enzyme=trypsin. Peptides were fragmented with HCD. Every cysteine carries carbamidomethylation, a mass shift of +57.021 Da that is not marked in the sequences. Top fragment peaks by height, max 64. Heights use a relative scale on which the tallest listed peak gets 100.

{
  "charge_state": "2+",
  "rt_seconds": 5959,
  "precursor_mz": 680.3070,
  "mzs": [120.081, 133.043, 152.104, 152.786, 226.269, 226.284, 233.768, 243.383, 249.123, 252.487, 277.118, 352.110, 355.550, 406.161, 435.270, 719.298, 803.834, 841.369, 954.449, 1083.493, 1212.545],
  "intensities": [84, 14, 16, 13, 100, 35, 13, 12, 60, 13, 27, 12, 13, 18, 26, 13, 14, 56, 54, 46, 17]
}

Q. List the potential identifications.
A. FEELCMDLFR
P(correct): 99%
Next best: none found

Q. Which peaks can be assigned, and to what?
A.
mz,ion
120.08,imm(F)
133.04,imm(C(cam))
249.12,a2
277.12,b2
406.16,b3
435.27,y3
841.37,y6
954.45,y7
1083.49,y8
1212.55,y9

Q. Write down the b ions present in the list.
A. b2 and b3.